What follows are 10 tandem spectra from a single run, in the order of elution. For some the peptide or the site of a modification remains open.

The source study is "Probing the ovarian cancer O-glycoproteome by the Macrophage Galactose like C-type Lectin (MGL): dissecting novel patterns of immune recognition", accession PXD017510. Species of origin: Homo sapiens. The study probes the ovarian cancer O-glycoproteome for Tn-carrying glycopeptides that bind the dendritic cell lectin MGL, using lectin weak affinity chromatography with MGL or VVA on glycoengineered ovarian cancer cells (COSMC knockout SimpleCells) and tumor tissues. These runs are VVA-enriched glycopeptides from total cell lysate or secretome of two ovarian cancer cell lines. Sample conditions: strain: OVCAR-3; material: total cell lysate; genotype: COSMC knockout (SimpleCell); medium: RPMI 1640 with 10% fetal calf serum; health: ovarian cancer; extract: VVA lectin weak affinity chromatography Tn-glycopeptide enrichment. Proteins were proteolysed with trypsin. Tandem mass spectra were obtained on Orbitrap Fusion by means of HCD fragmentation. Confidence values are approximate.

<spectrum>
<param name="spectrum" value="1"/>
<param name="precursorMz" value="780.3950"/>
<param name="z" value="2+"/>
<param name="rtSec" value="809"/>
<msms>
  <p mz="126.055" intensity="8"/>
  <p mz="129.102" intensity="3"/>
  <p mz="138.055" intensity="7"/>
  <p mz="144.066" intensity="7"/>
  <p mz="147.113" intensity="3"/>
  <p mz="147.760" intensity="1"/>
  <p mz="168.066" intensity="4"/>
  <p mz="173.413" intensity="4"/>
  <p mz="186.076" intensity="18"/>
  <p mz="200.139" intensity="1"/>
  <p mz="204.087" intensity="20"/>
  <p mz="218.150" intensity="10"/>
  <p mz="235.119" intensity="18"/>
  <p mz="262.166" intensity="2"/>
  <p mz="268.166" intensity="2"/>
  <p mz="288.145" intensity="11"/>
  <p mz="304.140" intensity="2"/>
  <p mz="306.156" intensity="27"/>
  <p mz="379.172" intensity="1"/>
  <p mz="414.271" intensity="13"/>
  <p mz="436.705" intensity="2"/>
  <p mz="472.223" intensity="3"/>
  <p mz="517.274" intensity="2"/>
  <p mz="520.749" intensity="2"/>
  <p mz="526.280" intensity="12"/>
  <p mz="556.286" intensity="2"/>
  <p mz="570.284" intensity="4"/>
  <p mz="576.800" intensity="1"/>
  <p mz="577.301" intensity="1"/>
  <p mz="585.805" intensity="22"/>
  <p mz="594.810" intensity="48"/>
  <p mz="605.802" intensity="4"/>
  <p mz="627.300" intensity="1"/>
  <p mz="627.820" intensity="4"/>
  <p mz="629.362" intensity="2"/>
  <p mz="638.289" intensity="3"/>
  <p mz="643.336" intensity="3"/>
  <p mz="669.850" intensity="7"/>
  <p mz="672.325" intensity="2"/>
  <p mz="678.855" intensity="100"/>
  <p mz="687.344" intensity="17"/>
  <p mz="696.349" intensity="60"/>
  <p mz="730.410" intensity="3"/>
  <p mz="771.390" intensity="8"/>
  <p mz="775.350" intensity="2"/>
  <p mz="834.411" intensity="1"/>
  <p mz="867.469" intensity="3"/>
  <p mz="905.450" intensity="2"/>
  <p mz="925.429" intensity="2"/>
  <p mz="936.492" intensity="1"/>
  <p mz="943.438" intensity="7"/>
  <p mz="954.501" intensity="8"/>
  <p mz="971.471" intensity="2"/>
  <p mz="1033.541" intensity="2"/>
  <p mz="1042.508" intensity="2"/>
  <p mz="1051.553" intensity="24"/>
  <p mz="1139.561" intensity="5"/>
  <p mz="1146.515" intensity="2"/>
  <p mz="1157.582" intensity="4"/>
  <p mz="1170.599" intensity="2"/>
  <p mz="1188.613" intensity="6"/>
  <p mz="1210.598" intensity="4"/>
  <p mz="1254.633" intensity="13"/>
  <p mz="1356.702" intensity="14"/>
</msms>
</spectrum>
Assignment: no reliable match
Precursor neutral mass: 1558.775 Da

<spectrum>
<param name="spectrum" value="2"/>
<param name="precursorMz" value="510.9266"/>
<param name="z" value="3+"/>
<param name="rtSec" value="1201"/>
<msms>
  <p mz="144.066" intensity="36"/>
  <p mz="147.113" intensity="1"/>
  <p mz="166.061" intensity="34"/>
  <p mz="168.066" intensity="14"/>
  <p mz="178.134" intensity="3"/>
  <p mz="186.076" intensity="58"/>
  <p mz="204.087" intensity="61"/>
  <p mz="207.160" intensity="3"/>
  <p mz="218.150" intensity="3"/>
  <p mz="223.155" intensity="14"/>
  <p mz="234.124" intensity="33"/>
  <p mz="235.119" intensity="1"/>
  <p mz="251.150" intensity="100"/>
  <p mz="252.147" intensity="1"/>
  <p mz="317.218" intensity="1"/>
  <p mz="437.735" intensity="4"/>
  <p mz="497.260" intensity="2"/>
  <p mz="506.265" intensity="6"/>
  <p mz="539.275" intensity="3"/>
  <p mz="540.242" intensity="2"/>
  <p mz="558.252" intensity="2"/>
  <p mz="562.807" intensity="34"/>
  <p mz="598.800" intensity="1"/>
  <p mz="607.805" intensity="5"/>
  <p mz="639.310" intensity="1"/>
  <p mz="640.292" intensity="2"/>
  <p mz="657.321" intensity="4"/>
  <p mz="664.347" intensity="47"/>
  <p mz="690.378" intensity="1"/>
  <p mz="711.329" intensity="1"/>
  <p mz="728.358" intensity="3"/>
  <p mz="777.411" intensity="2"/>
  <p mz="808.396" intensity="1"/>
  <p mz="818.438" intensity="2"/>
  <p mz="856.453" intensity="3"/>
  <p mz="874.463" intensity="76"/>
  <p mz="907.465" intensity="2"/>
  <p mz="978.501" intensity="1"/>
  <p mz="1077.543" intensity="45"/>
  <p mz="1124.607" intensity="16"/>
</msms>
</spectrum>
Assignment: no confident match
Precursor neutral mass: 1529.758 Da

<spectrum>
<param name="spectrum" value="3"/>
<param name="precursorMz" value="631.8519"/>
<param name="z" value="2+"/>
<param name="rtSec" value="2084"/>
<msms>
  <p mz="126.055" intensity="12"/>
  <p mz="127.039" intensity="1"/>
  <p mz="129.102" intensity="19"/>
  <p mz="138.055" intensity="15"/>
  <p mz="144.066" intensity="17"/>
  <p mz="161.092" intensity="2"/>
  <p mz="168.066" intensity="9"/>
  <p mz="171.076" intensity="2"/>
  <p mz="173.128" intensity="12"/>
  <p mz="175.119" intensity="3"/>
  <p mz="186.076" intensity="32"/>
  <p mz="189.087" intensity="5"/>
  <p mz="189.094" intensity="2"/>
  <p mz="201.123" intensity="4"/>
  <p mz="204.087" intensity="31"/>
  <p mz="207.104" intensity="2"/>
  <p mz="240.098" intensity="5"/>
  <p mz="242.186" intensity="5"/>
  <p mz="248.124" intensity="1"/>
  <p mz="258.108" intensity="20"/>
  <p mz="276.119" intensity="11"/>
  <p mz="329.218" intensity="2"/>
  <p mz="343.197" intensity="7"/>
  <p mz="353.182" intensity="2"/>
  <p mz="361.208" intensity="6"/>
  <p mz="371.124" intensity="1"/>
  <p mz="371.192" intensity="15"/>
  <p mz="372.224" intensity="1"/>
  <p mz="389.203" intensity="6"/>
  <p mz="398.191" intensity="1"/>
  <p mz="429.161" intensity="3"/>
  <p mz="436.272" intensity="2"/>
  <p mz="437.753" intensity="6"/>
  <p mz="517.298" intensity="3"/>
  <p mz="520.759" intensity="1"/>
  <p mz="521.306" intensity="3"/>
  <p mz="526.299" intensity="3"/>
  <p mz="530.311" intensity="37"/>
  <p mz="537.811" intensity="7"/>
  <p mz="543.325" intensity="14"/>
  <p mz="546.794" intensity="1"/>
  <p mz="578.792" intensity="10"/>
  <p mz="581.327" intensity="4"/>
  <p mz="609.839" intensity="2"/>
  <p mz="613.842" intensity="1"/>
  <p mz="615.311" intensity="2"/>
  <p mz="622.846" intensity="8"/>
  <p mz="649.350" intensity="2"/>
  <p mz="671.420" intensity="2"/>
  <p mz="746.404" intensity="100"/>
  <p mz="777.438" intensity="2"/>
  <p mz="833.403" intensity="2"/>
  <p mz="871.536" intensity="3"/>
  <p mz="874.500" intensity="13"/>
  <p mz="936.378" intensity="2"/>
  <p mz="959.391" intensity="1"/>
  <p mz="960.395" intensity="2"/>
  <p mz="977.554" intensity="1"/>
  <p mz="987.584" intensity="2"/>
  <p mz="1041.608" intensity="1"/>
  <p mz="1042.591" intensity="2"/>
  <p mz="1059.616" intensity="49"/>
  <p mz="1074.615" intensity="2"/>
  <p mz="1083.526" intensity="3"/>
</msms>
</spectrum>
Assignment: TSSLKPAVT[+203.0794]R - 0.85 / something unlisted - 0.15
Share of listed intensity explained: 46% | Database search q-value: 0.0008 | Species: Homo sapiens | Precursor neutral mass: 1261.689 Da
Explained peaks:
y1 175.119
y4 649.350
y5 746.404
y6 874.500
y6^2 437.753
y7 987.584
y8 1074.615
y8^2 537.811
y9^2 581.327
b2 189.087
b3 276.119
b4 389.203
b5 517.298
b7^2 343.197
b2-18 171.076
b3-18 258.108
b4-18 371.192
a2 161.092
a3 248.124
a4 361.208
parent-18^2 622.846
internal-SL-28 173.128
internal-SL 201.123
internal-LK 242.186
internal-SLK 329.218

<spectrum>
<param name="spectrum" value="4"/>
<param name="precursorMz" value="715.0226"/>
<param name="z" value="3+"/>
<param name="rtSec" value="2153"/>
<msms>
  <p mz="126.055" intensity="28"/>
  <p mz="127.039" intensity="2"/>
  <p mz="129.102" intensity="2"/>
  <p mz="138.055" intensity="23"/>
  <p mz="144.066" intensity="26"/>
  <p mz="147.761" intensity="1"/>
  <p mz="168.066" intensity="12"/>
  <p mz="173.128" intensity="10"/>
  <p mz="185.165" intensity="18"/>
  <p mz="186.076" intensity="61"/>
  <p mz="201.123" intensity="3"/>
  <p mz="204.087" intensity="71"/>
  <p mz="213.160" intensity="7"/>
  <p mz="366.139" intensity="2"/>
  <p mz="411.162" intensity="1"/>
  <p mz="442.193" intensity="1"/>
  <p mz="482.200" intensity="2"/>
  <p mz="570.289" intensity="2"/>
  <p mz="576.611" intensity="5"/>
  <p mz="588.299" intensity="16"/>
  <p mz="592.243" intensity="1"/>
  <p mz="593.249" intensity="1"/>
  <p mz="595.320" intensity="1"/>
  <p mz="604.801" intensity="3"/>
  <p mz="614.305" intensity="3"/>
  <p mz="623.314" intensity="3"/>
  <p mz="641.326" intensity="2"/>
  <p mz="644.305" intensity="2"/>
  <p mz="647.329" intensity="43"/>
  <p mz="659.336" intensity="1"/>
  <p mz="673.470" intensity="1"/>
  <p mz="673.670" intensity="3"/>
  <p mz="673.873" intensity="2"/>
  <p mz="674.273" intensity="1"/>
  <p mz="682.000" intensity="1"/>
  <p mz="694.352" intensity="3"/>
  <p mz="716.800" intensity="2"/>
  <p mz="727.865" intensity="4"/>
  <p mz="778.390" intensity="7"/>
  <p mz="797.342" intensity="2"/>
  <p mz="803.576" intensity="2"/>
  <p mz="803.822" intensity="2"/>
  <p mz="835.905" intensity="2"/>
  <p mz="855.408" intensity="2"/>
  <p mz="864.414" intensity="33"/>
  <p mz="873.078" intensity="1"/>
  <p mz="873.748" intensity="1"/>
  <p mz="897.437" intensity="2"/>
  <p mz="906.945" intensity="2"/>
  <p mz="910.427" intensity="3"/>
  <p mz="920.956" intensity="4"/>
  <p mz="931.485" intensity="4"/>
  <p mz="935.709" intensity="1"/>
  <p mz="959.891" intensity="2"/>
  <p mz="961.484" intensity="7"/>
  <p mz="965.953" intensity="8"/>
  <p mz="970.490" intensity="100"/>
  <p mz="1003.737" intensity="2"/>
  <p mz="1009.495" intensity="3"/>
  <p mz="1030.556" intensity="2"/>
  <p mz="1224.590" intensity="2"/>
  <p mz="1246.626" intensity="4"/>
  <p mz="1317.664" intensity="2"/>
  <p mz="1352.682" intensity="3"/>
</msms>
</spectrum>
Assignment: no reliable match
Precursor neutral mass: 2142.046 Da

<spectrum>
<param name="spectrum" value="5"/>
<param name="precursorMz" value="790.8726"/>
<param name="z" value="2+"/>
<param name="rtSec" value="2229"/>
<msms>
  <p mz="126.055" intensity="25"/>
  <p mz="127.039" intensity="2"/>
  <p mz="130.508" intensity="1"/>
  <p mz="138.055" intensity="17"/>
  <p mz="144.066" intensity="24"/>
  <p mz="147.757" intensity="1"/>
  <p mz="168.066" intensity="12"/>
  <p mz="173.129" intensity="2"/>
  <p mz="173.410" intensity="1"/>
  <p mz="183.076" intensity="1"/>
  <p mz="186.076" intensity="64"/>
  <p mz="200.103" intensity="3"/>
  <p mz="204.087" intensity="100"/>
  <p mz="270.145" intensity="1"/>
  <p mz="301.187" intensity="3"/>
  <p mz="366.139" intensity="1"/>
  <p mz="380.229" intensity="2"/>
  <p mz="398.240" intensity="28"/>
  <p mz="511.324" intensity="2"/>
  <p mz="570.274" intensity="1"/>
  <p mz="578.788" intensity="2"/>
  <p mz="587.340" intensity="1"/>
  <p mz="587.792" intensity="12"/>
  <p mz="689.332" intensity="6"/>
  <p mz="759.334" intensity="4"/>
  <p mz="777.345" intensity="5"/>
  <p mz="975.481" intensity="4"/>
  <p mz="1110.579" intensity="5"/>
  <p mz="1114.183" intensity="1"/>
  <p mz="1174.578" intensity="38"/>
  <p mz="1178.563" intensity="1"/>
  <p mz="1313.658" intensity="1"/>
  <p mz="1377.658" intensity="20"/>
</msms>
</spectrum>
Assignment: AQS[+203.0794]M[+15.9949]ET[+203.0794]LPPGK - 0.40 / something unlisted - 0.60
Precursor neutral mass: 1579.731 Da
Explained peaks:
y3 301.187
y4 398.240
y5 511.324
b2 200.103
y4-18 380.229
b2-17 183.076

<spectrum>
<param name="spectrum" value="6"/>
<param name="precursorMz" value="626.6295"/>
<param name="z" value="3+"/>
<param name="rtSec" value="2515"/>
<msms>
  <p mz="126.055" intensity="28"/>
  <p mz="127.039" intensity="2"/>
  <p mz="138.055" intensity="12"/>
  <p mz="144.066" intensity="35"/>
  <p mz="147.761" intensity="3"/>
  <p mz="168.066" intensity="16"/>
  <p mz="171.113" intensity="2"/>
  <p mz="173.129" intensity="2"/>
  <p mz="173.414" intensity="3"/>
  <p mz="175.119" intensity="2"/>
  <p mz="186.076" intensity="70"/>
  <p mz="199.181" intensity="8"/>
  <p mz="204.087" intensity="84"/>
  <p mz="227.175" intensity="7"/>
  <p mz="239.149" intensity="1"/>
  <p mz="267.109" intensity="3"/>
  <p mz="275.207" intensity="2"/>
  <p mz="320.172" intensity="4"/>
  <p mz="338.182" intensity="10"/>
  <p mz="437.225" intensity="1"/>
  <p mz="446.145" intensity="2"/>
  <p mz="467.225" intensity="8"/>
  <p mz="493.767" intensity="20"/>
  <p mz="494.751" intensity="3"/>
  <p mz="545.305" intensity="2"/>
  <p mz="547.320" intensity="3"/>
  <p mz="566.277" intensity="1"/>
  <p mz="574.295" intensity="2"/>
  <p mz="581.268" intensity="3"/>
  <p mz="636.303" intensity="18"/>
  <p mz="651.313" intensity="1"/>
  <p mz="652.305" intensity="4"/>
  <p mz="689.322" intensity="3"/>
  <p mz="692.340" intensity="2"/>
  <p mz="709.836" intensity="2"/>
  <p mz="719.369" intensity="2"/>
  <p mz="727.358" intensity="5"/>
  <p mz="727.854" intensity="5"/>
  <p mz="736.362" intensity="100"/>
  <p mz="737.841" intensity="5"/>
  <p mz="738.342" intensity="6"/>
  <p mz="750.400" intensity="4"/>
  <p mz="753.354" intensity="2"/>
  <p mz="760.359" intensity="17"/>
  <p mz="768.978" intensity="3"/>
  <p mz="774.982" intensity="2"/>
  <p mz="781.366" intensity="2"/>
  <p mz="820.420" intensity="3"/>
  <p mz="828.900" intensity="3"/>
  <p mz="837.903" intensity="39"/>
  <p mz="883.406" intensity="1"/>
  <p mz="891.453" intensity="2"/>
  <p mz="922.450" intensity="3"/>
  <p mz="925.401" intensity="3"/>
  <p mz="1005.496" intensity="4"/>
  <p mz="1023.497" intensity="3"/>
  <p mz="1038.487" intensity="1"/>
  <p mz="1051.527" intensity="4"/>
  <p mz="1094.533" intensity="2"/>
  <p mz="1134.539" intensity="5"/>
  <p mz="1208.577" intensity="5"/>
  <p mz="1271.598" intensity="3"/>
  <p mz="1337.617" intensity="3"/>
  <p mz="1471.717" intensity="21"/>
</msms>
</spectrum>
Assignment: SIHENAT[+203.0794]GDLAT[+203.0794]SR - 0.20 / SIHENAT[+203.0794]GDLATS[+203.0794]R - 0.15 / something unlisted - 0.65
Precursor neutral mass: 1876.867 Da
Explained peaks under the best match:
y1 175.119
y3 566.277
y5 750.400
y7 922.450
b3 338.182
b4 467.225
b5 581.268
b6 652.305
b3-18 320.172
a2 173.129

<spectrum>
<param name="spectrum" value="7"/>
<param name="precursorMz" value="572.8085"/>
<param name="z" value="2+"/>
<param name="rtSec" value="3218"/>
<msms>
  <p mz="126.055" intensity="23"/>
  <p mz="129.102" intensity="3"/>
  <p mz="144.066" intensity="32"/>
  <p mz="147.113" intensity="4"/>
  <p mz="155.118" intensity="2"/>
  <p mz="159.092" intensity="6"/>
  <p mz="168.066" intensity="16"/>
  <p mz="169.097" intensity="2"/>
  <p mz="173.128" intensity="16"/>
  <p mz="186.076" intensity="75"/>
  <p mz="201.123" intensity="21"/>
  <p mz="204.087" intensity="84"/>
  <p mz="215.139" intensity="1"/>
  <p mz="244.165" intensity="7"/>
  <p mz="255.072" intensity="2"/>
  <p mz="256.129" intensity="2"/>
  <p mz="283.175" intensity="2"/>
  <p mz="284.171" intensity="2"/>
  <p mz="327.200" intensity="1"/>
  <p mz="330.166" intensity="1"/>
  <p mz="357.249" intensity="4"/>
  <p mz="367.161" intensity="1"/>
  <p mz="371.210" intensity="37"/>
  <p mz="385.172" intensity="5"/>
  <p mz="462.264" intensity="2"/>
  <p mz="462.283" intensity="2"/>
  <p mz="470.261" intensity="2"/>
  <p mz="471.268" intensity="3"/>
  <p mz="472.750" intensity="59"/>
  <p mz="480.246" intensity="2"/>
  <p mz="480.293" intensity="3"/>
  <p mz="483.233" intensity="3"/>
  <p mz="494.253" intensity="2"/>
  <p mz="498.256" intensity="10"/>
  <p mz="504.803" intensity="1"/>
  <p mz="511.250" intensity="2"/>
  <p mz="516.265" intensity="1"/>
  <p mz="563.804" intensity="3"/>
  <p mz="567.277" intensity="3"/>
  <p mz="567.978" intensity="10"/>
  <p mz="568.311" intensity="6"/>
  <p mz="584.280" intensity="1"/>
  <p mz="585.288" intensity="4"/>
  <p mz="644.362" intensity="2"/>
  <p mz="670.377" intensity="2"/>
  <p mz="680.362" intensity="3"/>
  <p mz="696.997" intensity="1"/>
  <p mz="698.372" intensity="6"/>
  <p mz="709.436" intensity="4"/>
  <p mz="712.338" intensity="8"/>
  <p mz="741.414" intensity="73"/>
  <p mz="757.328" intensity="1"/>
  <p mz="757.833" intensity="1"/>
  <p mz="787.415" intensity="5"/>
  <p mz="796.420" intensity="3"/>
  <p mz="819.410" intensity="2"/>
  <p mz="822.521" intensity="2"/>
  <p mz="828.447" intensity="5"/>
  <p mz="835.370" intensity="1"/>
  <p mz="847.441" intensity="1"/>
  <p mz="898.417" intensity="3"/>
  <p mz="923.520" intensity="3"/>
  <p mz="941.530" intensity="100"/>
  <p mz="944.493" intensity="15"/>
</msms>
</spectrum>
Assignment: LSPAS[+203.0794]ELPK - 0.50 / LS[+203.0794]PASELPK - 0.15 / something unlisted - 0.35
Precursor neutral mass: 1143.602 Da
Explained peaks under the best match:
y1 147.113
y2 244.165
y3 357.249
y6 847.441
y7 944.493
y7^2 472.750
y8^2 516.265
b2 201.123
y1-18 129.102
a2 173.128
parent-18^2 563.804

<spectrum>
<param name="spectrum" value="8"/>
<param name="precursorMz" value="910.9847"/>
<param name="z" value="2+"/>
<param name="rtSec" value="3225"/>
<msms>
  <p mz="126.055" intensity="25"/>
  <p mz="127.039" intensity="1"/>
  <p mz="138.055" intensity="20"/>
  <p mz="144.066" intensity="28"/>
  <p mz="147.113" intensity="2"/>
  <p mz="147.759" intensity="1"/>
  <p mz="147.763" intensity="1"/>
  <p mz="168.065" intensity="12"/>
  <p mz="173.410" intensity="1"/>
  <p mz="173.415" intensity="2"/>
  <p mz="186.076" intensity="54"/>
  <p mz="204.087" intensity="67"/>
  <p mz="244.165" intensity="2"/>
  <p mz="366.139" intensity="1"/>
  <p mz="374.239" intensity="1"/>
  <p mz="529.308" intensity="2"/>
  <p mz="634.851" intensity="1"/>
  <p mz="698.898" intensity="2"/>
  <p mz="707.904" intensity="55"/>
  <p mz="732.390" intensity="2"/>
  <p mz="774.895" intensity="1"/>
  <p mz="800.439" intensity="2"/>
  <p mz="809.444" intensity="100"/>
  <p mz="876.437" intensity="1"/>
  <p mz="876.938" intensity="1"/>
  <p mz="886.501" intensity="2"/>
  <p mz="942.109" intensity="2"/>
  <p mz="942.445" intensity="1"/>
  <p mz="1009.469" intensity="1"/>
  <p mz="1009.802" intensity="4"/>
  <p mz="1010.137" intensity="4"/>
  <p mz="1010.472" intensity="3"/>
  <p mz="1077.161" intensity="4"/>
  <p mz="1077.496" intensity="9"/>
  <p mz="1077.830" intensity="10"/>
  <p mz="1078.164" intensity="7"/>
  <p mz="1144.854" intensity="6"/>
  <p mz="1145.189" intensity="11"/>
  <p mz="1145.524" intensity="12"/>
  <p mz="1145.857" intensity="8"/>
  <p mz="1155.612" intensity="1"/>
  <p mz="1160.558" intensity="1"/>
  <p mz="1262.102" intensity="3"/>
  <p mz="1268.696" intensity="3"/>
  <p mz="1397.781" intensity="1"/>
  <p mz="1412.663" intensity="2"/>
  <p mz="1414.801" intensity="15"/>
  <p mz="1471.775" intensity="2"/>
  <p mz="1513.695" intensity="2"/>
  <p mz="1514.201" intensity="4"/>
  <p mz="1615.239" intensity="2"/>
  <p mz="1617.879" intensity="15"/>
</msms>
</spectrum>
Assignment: none found
Precursor neutral mass: 1819.955 Da

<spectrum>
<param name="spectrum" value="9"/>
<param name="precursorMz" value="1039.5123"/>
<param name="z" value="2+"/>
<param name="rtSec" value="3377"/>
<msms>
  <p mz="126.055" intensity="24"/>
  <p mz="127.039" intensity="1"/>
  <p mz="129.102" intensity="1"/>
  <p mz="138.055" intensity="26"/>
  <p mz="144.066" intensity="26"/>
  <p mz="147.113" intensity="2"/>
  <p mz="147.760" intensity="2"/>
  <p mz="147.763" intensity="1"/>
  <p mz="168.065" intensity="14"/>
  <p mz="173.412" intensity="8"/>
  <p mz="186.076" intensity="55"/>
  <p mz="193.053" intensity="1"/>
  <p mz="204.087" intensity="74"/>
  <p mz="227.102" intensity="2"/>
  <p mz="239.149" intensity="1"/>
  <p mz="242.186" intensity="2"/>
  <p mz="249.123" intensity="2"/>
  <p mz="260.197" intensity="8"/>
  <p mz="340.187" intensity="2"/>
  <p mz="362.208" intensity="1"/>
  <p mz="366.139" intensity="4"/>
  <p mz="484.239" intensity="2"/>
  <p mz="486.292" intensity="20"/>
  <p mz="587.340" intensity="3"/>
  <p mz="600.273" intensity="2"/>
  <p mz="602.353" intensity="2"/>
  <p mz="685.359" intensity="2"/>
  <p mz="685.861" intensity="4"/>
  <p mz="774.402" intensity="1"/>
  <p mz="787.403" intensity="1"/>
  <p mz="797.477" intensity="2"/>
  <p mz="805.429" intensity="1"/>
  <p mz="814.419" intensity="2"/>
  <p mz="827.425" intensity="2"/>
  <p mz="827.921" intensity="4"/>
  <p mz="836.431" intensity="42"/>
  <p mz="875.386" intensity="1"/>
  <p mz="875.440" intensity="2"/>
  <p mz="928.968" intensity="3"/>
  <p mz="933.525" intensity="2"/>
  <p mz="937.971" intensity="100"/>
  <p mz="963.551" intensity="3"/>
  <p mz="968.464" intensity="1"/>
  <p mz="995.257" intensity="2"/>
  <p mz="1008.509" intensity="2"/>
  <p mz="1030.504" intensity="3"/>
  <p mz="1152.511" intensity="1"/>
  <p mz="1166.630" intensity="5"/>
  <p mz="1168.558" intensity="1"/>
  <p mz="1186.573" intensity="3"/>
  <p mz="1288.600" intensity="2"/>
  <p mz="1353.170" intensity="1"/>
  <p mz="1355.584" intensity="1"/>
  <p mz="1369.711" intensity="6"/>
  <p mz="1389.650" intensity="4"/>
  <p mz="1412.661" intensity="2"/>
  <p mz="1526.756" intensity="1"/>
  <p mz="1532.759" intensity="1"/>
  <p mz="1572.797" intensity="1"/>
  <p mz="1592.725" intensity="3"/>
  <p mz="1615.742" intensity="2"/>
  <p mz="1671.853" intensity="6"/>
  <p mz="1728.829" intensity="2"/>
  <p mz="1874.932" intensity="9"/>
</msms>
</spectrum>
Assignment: NVDRDST[+203.0794]S[+203.0794]PLTPELK - 0.15 / NVDRDS[+203.0794]TS[+203.0794]PLTPELK - 0.10 / NVDRDS[+203.0794]T[+203.0794]SPLTPELK - 0.10 / something unlisted - 0.65
Precursor neutral mass: 2077.010 Da
Explained peaks under the best match:
y1 147.113
y2 260.197
y4 486.292
y5 587.340
y7 797.477
y12^2 875.440
b5 600.273
b11 1592.725
y1-18 129.102
y2-18 242.186
parent-18^2 1030.504

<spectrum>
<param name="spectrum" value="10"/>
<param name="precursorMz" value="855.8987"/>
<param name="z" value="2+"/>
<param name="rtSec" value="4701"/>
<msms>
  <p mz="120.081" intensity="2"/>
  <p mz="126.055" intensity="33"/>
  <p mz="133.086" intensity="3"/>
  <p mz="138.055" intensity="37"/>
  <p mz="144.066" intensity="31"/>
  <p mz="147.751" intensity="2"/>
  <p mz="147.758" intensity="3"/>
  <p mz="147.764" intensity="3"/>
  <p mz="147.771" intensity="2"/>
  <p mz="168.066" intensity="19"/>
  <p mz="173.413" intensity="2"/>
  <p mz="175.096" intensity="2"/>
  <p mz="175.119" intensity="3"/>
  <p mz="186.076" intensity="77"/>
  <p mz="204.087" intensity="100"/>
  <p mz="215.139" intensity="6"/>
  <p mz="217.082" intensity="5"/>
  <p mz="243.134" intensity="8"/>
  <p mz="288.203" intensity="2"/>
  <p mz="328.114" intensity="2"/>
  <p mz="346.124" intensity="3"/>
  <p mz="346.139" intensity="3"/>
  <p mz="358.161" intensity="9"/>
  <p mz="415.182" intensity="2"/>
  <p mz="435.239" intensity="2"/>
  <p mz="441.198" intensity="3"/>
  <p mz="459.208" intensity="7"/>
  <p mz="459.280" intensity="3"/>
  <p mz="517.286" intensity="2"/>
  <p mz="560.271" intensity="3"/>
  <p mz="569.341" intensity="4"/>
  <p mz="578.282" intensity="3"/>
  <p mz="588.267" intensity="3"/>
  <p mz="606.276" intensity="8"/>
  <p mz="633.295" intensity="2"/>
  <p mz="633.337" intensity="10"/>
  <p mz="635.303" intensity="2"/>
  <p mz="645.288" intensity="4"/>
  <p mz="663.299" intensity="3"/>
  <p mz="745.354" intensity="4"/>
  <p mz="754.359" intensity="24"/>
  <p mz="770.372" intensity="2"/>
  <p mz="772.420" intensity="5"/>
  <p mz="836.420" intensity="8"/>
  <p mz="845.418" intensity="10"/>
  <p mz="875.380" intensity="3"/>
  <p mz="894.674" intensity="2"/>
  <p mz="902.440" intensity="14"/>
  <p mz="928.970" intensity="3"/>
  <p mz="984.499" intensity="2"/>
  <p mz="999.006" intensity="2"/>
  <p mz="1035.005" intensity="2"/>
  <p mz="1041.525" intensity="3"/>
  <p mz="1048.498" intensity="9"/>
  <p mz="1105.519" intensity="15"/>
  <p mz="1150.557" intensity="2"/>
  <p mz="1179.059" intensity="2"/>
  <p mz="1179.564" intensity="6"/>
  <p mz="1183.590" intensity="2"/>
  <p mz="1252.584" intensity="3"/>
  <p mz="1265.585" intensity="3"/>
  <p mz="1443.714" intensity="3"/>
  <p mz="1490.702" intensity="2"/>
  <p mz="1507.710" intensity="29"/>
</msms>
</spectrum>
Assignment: LEDTFGPDPT[+203.0794]M[+15.9949]IR - 0.90
Share of listed intensity explained: 20% | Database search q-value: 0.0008 | Species: Homo sapiens | Precursor neutral mass: 1709.783 Da
Explained peaks:
y1 175.119
y2 288.203
y3 435.239
y5 836.420
y7 1048.498
y8 1105.519
y9 1252.584
b2 243.134
b3 358.161
b4 459.208
b5 606.276
b6 663.299
b8 875.380
y5-64 772.420
y7-64 984.499
y8-64 1041.525
b4-18 441.198
b5-18 588.267
b6-18 645.288
a2 215.139
a5 578.282
a6 635.303
immonium F 120.081